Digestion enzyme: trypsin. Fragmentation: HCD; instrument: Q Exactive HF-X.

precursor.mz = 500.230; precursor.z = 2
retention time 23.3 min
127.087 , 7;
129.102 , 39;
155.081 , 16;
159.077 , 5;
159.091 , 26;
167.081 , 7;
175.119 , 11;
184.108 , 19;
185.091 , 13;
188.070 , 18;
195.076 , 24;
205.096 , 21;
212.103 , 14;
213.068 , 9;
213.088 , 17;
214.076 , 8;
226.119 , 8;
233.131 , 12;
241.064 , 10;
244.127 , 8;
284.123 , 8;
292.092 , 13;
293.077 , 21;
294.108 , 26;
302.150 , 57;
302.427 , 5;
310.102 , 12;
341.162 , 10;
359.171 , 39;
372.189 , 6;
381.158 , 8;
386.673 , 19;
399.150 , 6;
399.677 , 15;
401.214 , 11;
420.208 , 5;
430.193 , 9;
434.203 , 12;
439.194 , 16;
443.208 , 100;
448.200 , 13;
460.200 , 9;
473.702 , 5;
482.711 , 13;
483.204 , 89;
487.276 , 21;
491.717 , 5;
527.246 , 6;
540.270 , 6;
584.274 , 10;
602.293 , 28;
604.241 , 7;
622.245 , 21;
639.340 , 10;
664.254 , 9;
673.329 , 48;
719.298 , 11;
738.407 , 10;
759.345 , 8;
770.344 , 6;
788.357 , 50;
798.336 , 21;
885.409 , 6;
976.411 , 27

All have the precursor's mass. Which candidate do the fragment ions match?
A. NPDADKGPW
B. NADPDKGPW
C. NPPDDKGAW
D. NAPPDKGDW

A; NPDADKGPW. Counting the matched b and y ions gives 9 for A, 6 for B, 5 for C and 4 for D.

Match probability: 0.99
What each peak is:
127.087,GP-CO internal
155.081,GP internal
159.091,imm(W)
184.108,a2
185.091,PD-CO internal
195.076,b2-NH3
205.096,y1
212.103,b2
213.088,PD internal
244.127,DK internal
284.123,PDA internal
302.150,y2
310.102,b3-NH3
341.162,y3-H2O
359.171,y3
372.189,ADKG internal
399.150,PDAD internal
430.193,DADK internal
434.203,y8-H2O++
443.208,y8++
491.717,prec-NH3++
527.246,PDADK internal
602.293,y5
673.329,y6
770.344,y7-H2O
788.357,y7
885.409,y8